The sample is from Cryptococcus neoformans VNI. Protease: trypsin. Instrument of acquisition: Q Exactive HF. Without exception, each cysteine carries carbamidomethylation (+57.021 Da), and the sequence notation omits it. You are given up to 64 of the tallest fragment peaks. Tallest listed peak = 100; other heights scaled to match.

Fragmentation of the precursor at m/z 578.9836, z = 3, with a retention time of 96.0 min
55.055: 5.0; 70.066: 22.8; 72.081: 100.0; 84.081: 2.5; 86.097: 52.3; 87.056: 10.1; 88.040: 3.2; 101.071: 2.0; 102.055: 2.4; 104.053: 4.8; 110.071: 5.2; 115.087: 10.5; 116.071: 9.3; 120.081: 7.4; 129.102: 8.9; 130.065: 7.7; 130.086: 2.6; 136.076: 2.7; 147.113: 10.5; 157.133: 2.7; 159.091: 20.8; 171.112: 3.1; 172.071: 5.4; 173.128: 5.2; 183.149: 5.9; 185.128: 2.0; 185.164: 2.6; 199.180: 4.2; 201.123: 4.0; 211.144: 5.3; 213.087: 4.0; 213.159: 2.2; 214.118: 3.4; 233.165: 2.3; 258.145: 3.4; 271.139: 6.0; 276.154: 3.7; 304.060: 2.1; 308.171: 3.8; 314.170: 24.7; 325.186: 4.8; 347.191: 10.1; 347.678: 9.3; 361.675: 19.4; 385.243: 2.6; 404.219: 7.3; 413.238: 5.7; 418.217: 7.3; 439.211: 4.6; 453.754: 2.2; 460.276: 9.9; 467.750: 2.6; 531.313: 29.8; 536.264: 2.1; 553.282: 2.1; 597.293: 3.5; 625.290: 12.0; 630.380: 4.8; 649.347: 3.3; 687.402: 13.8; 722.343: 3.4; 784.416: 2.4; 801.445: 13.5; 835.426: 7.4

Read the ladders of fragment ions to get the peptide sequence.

Charge 3+ and m/z 578.9836 put the neutral mass of the precursor at 1733.929 Da.

y ladder (C-terminus first), start = water + proton (19.018):
y1 147.113: +128.095 = K
y2 276.154: +129.041 = E
y3 347.191: +71.037 = A
y4 460.276: +113.085 = L/I
y5 531.313: +71.037 = A
y6 630.380: +99.067 = V
y7 687.402: +57.022 = G
y8 801.445: +114.043 = N
From the end of the y ladder to the whole peptide (MH+): 933.49 = an unresolved gap

The b series goes from the N-terminus, and its starting value is a proton (1.007):
b2 171.112: +170.105 = a gap that may be A + V, or G + L/I (this step gives no order)
b3 308.171: +137.059 = H
b4 439.211: +131.040 = M
b5 625.290: +186.079 = W
b6 722.343: +97.053 = P
b7 835.426: +113.083 = L/I

From b 835.426, y 801.445 and the neutral mass: 99.07 = V

Reading, N- to C-terminus: (170.105 Da)HMWPLVNGVALAEK (unresolved stretches are given as masses). L is written for L/I.

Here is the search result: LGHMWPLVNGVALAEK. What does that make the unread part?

170.105 Da is LG, whose residues add up to 170.106.
Calculated mass 1733.929 Da; observed 1733.929 Da.

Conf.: confident
Ion assignments: 70.066 is imm. P, 72.081 is imm. V, 84.081 is imm. K-NH3, 86.097 is imm. L/I, 87.056 is imm. N, 102.055 is imm. E, 104.053 is imm. M, 110.071 is imm. H, 129.102 is y1-H2O, 130.086 is y1-NH3, 147.113 is y1, 157.133 is int AL-CO, 159.091 is imm. W, 171.112 is b2, 172.071 is int NG, 183.149 is int PL-CO, 185.128 is int AL, 185.164 is int LV-CO, 211.144 is int PL, 213.159 is int LV, 214.118 is int VN, 258.145 is y2-H2O, 271.139 is int VNG, 276.154 is y2, 308.171 is b3, 314.170 is int LAE, 347.191 is y3, 361.675 is b6++, 418.217 is b7++, 439.211 is b4, 460.276 is y4, 467.750 is b8++, 531.313 is y5, 553.282 is b10++, 597.293 is a5, 625.290 is b5, 630.380 is y6, 687.402 is y7, 722.343 is b6, 784.416 is y8-NH3, 801.445 is y8, 835.426 is b7